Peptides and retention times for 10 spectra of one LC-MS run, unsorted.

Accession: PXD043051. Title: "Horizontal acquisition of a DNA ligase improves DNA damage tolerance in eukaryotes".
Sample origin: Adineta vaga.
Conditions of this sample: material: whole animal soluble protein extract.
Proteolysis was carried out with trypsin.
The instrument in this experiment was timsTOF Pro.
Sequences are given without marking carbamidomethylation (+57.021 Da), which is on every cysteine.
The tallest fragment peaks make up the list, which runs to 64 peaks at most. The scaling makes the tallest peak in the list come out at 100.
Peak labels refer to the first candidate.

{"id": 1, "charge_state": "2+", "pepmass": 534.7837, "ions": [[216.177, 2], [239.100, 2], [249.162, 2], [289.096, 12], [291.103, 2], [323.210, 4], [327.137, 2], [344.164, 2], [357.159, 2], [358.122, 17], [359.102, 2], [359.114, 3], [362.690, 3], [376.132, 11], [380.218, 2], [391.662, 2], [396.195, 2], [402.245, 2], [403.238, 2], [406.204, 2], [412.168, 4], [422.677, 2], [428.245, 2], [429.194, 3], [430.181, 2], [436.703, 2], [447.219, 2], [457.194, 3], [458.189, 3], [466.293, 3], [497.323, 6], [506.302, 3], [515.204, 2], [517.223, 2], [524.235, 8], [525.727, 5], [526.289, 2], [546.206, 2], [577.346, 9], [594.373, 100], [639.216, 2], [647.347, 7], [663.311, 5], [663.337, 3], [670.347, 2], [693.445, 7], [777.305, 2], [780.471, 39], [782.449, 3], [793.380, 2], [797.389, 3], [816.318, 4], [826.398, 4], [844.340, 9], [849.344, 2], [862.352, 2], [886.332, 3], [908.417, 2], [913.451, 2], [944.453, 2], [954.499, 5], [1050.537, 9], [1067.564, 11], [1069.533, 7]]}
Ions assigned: 249.162 [y4^2], 289.096 [b2], 323.210 [internal PPK], 358.122 [b3-H2O], 359.102 [b3-NH3], 376.132 [b3], 457.194 [b4-H2O], 497.323 [y4], 577.346 [y5-NH3], 594.373 [y5], 693.445 [y6], 780.471 [y7], 797.389 [b7]
Candidate: CQSVPPKPR
Confidence: near certain, 99%
Other possibilities: none close
Recorded at 4.5 min

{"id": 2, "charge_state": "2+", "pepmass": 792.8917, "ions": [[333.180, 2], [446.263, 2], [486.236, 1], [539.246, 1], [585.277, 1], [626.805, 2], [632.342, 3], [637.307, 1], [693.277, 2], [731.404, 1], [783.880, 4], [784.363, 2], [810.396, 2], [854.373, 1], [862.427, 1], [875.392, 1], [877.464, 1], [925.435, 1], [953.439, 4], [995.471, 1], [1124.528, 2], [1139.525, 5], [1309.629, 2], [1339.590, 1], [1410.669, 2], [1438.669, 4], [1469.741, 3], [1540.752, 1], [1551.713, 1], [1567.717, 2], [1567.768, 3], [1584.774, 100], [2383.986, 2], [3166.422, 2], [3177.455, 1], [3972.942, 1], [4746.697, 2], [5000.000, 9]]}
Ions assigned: 333.180 [y3], 446.263 [y4], 626.805 [b9^2], 632.342 [y5], 731.404 [y6], 783.880 [parent-H2O^2], 854.373 [b6], 953.439 [b7], 1139.525 [b8], 1309.629 [b10], 1410.669 [a11], 1438.669 [b11], 1469.741 [y11], 1584.774 [parent]
Candidate: DRVWCHVWIGEK
Confidence: near certain, 99%
Other possibilities: none close
Recorded at 43.8 min

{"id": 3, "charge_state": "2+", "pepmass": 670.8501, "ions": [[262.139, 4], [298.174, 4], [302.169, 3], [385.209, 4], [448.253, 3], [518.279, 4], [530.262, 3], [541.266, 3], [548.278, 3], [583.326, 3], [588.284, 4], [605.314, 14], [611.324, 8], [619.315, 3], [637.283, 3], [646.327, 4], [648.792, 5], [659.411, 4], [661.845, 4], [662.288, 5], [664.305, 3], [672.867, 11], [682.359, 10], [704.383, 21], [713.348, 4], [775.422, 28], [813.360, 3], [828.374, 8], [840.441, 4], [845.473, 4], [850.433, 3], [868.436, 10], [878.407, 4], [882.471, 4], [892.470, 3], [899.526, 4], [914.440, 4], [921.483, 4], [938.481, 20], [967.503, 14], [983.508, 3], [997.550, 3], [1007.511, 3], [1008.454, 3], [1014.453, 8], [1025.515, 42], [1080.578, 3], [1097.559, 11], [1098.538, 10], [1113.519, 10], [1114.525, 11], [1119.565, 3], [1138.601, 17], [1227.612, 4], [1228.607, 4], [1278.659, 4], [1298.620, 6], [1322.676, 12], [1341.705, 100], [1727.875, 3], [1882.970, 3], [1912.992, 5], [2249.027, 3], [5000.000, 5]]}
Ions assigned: 298.174 [b3-H2O], 302.169 [internal TLS], 385.209 [b4-H2O], 518.279 [y4], 548.278 [b5-H2O], 588.284 [y5-NH3], 605.314 [y5], 611.324 [y11-H2O^2], 619.315 [b6-H2O], 661.845 [parent-H2O^2], 704.383 [y6], 775.422 [y7], 938.481 [y8], 1007.511 [y9-H2O], 1025.515 [y9], 1138.601 [y10]
Candidate: TTLSYAVSELEK
Confidence: near certain, 99%
Other possibilities: none close
Recorded at 52.8 min

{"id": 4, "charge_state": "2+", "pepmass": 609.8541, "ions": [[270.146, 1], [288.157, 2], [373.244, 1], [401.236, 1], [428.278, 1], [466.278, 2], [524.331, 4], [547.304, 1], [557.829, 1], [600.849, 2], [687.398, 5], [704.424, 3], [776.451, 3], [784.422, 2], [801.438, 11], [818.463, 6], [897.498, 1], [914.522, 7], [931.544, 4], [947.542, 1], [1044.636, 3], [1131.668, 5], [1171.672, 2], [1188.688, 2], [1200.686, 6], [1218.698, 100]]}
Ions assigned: 270.146 [b3-H2O], 288.157 [b3], 373.244 [a4], 401.236 [b4], 428.278 [y3], 466.278 [y7^2], 524.331 [y4-NH3], 547.304 [internal NYLR], 557.829 [y9-NH3^2], 600.849 [parent-H2O^2], 687.398 [y5-NH3], 704.424 [y5], 801.438 [y6-NH3], 818.463 [y6], 914.522 [y7-NH3], 931.544 [y7], 947.542 [b8], 1044.636 [y8], 1131.668 [y9], 1218.698 [parent]
Candidate: SSLLNYLRPR
Confidence: near certain, 99%
Other possibilities: none close
Recorded at 46.6 min

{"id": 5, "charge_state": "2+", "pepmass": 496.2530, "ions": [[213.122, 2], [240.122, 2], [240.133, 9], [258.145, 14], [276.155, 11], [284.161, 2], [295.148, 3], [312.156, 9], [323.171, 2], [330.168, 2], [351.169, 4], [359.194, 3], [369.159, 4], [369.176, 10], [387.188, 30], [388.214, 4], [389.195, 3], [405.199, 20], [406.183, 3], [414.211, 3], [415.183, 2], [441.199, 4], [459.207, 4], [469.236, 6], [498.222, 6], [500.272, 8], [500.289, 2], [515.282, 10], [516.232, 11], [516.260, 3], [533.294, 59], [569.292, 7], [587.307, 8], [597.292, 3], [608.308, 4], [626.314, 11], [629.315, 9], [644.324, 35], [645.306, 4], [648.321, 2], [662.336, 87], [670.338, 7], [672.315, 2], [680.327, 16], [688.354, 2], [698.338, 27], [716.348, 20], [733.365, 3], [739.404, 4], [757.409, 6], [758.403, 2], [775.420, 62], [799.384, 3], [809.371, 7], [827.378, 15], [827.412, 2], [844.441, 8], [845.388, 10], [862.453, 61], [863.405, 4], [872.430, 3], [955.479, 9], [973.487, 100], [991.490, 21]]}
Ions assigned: 258.145 [y2-H2O], 276.155 [y2], 312.156 [b3-H2O], 330.168 [b3], 387.188 [y3-H2O], 388.214 [y6^2], 405.199 [y3], 441.199 [b4-H2O], 459.207 [b4], 500.272 [internal LEKE], 515.282 [y4-H2O], 516.232 [internal EKEE], 533.294 [y4], 569.292 [b5-H2O], 587.307 [b5], 644.324 [y5-H2O], 645.306 [y5-NH3], 662.336 [y5], 688.354 [a6], 698.338 [b6-H2O], 716.348 [b6], 757.409 [y6-H2O], 775.420 [y6], 827.378 [b7-H2O], 844.441 [y7-H2O], 845.388 [b7], 862.453 [y7], 991.490 [parent]
Candidate: ESLEKEEK
Confidence: near certain, 99%
Other possibilities: none close
Recorded at 1.3 min

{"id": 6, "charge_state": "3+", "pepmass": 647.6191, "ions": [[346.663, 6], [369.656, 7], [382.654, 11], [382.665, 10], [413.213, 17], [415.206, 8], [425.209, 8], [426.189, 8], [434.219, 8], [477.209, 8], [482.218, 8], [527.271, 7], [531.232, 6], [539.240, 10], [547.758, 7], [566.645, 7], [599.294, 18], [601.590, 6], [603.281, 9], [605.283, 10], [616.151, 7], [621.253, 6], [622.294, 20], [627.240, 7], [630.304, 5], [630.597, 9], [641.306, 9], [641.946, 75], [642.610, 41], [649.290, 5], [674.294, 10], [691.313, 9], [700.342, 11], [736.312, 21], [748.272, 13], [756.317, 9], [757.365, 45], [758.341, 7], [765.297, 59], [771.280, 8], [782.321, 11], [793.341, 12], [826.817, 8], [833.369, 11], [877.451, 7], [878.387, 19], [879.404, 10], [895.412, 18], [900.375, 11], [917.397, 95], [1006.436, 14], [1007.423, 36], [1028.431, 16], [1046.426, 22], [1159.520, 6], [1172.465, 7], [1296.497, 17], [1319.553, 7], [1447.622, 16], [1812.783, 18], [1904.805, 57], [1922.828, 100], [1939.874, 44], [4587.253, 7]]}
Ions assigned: 382.665 [b6-H2O^2], 413.213 [y3], 477.209 [b4-NH3], 482.218 [internal GTWH], 539.240 [internal LHQC], 599.294 [y4], 621.253 [b10^2], 622.294 [b5], 641.946 [parent-NH3^3], 700.342 [y5], 756.317 [b12-NH3^2], 757.365 [y6], 765.297 [b6-NH3], 782.321 [b6], 878.387 [b7-NH3], 895.412 [b7], 900.375 [y7-NH3], 917.397 [y7], 1006.436 [b8-H2O], 1007.423 [b8-NH3], 1028.431 [y8-H2O], 1046.426 [y8], 1159.520 [y9], 1319.553 [y10], 1447.622 [y11], 1812.783 [y14]
Candidate: QDLHQCLECGTWHEK
Confidence: near certain, 99%
Other possibilities: none close
Recorded at 29.5 min

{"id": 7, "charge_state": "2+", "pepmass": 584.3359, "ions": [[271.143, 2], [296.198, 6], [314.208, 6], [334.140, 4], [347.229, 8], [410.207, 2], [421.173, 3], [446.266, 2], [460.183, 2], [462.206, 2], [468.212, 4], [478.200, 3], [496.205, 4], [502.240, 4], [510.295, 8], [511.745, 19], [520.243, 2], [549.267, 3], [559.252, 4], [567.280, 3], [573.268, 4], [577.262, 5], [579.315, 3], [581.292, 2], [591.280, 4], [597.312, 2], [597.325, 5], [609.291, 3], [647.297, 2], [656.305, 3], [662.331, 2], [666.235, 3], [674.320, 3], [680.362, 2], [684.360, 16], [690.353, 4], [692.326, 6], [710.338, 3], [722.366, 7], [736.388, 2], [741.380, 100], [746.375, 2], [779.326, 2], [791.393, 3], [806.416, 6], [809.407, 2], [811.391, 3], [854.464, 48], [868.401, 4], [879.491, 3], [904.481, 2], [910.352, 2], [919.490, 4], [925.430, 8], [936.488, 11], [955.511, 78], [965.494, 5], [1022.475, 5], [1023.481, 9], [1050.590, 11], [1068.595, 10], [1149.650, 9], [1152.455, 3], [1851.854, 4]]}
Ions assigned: 296.198 [b3-H2O], 314.208 [b3], 347.229 [y3], 510.295 [y4], 579.315 [y5-H2O], 597.325 [y5], 684.360 [y6], 741.380 [y7], 854.464 [y8], 904.481 [b9-H2O], 955.511 [y9], 1050.590 [y10-H2O], 1068.595 [y10]
Candidate: VLTLGSSYTVK
Confidence: very likely, 90%
Other possibilities: VITLGSSYTVK - long shot, 10%
Recorded at 41.7 min

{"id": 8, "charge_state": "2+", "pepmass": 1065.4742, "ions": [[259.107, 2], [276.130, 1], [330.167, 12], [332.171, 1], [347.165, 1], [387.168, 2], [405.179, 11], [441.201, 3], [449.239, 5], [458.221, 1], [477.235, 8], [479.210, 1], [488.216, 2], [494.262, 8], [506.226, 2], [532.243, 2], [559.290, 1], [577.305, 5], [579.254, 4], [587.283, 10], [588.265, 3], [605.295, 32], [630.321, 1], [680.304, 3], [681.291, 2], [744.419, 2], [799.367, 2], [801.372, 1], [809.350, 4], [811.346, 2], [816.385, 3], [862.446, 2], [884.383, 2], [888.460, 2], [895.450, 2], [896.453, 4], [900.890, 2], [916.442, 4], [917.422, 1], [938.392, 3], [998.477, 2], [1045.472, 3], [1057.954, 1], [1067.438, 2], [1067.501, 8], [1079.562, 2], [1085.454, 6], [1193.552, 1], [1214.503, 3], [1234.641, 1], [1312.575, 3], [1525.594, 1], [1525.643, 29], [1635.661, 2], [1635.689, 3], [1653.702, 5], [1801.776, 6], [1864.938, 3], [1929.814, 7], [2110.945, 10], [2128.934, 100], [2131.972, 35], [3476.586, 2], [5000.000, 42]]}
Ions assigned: 330.167 [b3], 347.165 [y3], 387.168 [internal EFQ-H2O], 405.179 [internal EFQ], 441.201 [internal PDVE], 449.239 [a4], 477.235 [b4], 488.216 [internal FQPD], 579.254 [y5], 587.283 [b5-H2O], 588.265 [b5-NH3], 605.295 [b5], 680.304 [y6], 799.367 [b7-H2O], 809.350 [y7], 900.890 [y15^2], 916.442 [b8], 938.392 [y8], 1045.472 [b9], 1067.438 [y9-H2O], 1085.454 [y9], 1214.503 [y10], 1525.643 [y13], 1635.689 [b14-NH3], 1653.702 [y14], 1929.814 [y16]
Candidate: TVEFQPDVEFEETTMDGR
Confidence: near certain, 99%
Other possibilities: none close
Recorded at 70.1 min

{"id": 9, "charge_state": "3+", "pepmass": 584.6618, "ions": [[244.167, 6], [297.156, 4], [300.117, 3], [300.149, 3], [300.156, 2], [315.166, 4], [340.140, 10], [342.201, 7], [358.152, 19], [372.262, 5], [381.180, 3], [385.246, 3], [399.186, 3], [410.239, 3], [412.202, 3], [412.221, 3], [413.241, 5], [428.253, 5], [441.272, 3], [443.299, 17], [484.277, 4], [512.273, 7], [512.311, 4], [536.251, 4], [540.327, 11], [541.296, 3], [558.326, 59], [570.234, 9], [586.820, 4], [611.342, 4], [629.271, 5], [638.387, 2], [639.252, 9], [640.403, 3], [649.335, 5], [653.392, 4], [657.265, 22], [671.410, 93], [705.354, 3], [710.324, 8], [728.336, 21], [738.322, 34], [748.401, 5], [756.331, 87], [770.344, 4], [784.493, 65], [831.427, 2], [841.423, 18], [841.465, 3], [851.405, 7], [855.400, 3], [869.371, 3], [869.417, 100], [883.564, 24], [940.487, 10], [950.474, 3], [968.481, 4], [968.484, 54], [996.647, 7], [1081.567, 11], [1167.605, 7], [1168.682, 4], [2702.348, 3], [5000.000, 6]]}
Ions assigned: 244.167 [y2], 300.117 [internal PDS], 300.156 [internal IDA], 315.166 [internal DAK], 340.140 [b3-H2O], 342.201 [internal IID], 358.152 [b3], 372.262 [y3], 399.186 [internal PDSV], 412.221 [internal DAKP], 413.241 [internal IIDA], 428.253 [internal IDAK], 441.272 [internal VIID], 443.299 [y4], 512.273 [internal PDSVL], 558.326 [y5], 570.234 [b5], 611.342 [internal PDSVLV], 629.271 [a6], 639.252 [b6-H2O], 657.265 [b6], 671.410 [y6], 728.336 [a7], 738.322 [b7-H2O], 756.331 [b7], 784.493 [y7], 841.423 [a8], 851.405 [b8-H2O], 869.417 [b8], 883.564 [y8], 940.487 [a9], 950.474 [b9-H2O], 968.484 [b9], 996.647 [y9], 1081.567 [b10]
Candidate: GYHPDSVLVIIDAKPK
Confidence: near certain, 99%
Other possibilities: none close
Recorded at 51.0 min

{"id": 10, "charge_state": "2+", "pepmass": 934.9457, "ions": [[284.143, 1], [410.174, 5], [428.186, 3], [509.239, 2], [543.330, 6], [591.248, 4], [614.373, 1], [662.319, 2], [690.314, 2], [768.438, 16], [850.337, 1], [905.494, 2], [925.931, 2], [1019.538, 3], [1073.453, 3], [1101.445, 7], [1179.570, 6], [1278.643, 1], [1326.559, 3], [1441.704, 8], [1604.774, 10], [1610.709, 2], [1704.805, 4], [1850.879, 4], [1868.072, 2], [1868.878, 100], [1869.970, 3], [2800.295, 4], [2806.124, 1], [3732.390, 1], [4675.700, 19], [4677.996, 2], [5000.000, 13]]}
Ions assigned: 410.174 [b3-H2O], 428.186 [b3], 543.330 [y4], 591.248 [b4], 614.373 [y5], 662.319 [a5], 690.314 [b5], 768.438 [y7], 850.337 [b6], 905.494 [y8], 925.931 [parent-H2O^2], 1019.538 [y9], 1073.453 [a8], 1101.445 [b8], 1179.570 [y10], 1278.643 [y11], 1326.559 [b11], 1441.704 [y12], 1604.774 [y13], 1868.878 [parent]
Candidate: YTYYVCNHPGAPWIK
Confidence: near certain, 99%
Other possibilities: none close
Recorded at 49.1 min